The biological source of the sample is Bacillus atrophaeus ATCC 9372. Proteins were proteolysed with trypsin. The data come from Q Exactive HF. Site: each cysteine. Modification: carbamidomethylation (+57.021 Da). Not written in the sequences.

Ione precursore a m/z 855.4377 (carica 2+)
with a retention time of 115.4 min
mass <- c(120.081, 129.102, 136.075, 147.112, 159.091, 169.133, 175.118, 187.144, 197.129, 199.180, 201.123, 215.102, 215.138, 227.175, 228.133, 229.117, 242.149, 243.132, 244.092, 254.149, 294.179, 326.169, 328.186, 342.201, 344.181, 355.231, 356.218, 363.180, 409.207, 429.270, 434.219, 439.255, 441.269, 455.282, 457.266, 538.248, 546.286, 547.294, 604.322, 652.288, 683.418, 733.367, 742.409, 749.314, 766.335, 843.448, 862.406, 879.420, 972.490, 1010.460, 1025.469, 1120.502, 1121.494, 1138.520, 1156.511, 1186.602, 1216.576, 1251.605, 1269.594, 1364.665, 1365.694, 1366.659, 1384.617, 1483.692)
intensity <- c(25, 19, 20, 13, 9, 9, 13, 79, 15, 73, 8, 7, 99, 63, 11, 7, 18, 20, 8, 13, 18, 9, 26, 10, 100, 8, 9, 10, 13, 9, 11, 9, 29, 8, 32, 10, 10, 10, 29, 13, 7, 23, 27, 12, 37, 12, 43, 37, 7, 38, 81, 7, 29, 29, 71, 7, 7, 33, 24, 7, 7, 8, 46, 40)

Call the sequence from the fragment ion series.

For the precursor at m/z 855.4377 in charge state 2+, the neutral mass is 1708.861 Da.

We read the y series from the C-terminus, starting from water plus a proton (19.018):
y1 175.118: +156.100 = R
y3 363.180: +188.062 = a gap, perhaps G + M, or S + T
y4 434.219: +71.039 = A
y6 604.322: +170.103 = a gap, perhaps A + V, or G + L/I
y7 733.367: +129.045 = E
y8 862.406: +129.039 = E
y9 1025.469: +163.063 = Y
y10 1156.511: +131.042 = M
y11 1269.594: +113.083 = L/I
y12 1384.617: +115.023 = D
y13 1483.692: +99.075 = V
Last y -> MH+ (whole peptide): 226.18 = perhaps L/I + L/I

Start at 1.007 (a proton) and follow the b series from the N-terminus:
b2 227.175: +226.168 = perhaps L/I + L/I
b4 441.269: +214.094 = a gap, perhaps D + V

From these steps alone: (226.168 Da)VDLMYEE(170.103 Da)A(188.062 Da)R. L stands for leucine or isoleucine, which have the same mass.

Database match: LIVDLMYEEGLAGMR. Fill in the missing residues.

The gap of 226.168 is LI, calculated 226.168.
The gap of 170.103 is GL, calculated 170.106.
The gap of 188.062 is GM, calculated 188.062.
The peptide's calculated mass is 1708.853 Da.

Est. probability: 0.99
Ion assignments:
imm(Y): 136.075
y1+: 175.118
a2+: 199.180
DL-CO internal: 201.123
VD internal: 215.102
b2+: 227.175
DL internal: 229.117
GLA internal: 242.149
IVD internal: 328.186
y3+: 363.180
y4+: 434.219
b4+: 441.269
y6+: 604.322
y7+: 733.367
y8+: 862.406
y9+: 1025.469
y10+: 1156.511
y11+: 1269.594
y12+: 1384.617
y13+: 1483.692